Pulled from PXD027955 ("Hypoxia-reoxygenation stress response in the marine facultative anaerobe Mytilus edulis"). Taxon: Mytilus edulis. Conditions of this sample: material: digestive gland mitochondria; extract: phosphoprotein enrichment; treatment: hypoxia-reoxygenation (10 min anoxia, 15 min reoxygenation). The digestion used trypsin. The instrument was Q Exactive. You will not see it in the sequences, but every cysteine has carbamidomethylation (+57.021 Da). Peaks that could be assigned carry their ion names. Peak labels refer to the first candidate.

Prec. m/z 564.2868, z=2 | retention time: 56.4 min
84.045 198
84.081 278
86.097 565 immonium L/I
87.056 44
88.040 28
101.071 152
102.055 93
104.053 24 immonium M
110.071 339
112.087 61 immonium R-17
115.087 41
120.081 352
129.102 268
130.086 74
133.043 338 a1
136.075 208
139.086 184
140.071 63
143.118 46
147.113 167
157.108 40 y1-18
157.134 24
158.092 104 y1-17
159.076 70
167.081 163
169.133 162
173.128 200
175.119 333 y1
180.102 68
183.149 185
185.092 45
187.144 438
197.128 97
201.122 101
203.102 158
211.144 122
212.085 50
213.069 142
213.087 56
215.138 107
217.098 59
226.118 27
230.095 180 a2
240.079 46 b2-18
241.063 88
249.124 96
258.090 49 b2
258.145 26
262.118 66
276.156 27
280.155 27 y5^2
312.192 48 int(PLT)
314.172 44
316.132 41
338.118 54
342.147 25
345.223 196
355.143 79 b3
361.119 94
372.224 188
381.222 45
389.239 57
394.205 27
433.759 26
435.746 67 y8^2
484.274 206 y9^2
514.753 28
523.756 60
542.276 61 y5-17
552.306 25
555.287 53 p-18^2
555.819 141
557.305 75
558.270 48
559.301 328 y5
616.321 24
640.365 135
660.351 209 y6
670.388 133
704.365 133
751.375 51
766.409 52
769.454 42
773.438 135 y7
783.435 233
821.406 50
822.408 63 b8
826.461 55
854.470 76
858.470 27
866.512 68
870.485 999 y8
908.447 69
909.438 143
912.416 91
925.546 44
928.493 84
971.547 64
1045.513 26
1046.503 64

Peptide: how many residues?
Number of residues: 10.

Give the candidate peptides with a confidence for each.
CPPLTPGVMR [0.99]

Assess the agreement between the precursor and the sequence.
The expected m/z is 564.2886, making the error -3.3 ppm.

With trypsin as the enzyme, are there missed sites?
The peptide contains none.

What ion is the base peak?
It is y8 at m/z 870.485: the last 8 residues (PLTPGVMR), charge 1+.